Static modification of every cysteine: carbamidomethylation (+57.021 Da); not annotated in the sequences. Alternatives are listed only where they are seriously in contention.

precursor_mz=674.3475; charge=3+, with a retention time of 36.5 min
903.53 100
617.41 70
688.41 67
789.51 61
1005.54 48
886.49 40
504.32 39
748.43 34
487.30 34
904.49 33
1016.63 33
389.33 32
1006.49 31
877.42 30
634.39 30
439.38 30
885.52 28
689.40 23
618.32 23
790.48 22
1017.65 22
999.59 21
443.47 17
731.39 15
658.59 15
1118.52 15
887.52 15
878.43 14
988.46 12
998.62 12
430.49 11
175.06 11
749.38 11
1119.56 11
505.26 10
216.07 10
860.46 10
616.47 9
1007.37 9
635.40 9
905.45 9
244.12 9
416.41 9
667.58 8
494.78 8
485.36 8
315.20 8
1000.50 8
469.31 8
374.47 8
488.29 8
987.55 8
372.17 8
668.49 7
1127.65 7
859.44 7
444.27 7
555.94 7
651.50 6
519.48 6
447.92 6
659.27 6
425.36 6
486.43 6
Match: KADTAFNEQLNTALDTLR
Confidence in the match: 0.99
Molecular formula: C86H141N25O31
Calculated monoisotopic mass: 2020.0225 Da
Error: -0.9 ppm
Intensity explained: 87%
Bond coverage: 14 of 17
Interpreted peaks: y1 at 175.06 | b5 2+ at 244.12 | b3 at 315.20 | y3 at 389.33 | b4 at 416.41 | b8 2+ at 439.38 | b5-H2O at 469.31 | b5 at 487.30 | b5 isotope at 488.29 | y4 at 504.32 | y4 isotope at 505.26 | y5 at 617.41 | y5 isotope at 618.32 | b6 at 634.39 | b6 isotope at 635.40 | b12-H2O 2+ at 658.59 | b12 2+ at 667.58 | y6 at 688.41 | y6 isotope at 689.40 | b7-NH3 at 731.39 | b7 at 748.43 | b7 isotope at 749.38 | y7 at 789.51 | y7 isotope at 790.48 | b8-H2O at 859.44 | b8-NH3 at 860.46 | b8 at 877.42 | b8 isotope at 878.43 | y8-H2O at 885.52 | y8-NH3 at 886.49 | y8-NH3 isotope at 887.52 | y8 at 903.53 | y8 isotope at 904.49 | b9-H2O at 987.55 | b9-NH3 at 988.46 | y9-H2O at 998.62 | y9-NH3 at 999.59 | y9-NH3 isotope at 1000.50 | b9 at 1005.54 | b9 isotope at 1006.49 | y9 at 1016.63 | y9 isotope at 1017.65 | b10 at 1118.52 | b10 isotope at 1119.56 | y10-NH3 at 1127.65

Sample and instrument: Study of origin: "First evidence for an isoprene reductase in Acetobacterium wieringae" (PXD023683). Recorded for this sample: organism: enrichment culture (Acetobacterium wieringae and Comamonas sp.); material: cells; medium: H2/bicarbonate minimal medium; treatment: isoprene; time: 10 days. The protease used was trypsin. Precursors were fragmented using HCD; instrument: Orbitrap Fusion Lumos. Fragment tolerance: 0.5 m/z.